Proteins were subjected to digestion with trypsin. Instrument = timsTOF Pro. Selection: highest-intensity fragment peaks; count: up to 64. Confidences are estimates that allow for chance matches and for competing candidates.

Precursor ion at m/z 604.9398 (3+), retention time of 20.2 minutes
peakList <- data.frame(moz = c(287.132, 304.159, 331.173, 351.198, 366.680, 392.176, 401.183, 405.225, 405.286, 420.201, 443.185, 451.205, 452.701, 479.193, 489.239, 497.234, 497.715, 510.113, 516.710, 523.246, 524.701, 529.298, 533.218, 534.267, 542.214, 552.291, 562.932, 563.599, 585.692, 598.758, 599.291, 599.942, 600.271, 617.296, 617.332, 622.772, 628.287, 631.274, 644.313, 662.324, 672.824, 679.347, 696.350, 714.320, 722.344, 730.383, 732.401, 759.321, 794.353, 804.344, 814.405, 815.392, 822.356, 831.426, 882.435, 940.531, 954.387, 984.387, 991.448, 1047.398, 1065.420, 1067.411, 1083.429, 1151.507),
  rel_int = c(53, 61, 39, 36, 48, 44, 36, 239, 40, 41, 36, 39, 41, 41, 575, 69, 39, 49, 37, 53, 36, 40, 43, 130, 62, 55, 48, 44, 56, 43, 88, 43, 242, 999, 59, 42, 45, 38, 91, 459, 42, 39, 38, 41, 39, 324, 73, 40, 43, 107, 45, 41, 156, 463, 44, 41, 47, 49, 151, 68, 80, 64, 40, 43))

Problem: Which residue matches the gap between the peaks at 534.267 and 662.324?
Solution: The two peaks differ by 128.057; this matches glutamine (Q), residue mass 128.059.

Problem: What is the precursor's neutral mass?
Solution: (m/z − 1.00728) × 3 = 1811.798 Da.

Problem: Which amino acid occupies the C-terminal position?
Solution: Arginine [R].

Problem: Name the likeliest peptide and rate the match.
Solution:
- HPGIEQC[+57.0215]C[+57.0215]TLQGQER - 0.99

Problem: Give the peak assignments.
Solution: 287.132 is y2-NH3, 304.159 is y2, 405.225 is b4, 443.185 is int QGQE, 489.239 is y4, 533.218 is b9-H2O++, 534.267 is b5, 542.214 is b9++, 598.758 is b10++, 599.291 is y5-H2O, 600.271 is y5-NH3, 617.296 is y5, 631.274 is y10-H2O++, 644.313 is b6-H2O, 662.324 is b6, 730.383 is y6, 794.353 is a7, 804.344 is b7-H2O, 814.405 is y7-NH3, 822.356 is b7, 831.426 is y7, 991.448 is y8, 1065.420 is b9-H2O, 1083.429 is b9, 1151.507 is y9

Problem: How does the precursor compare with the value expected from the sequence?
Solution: With a calculated m/z of 604.9420, the error comes to -3.7 ppm.

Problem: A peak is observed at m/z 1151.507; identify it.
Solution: Peak m/z 1151.507 -> y9: the last 9 residues (CCTLQGQER), charge 1+.

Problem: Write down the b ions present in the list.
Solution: b4, b5, b6, b7, b9 and b10.

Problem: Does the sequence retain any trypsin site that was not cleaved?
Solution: No, none.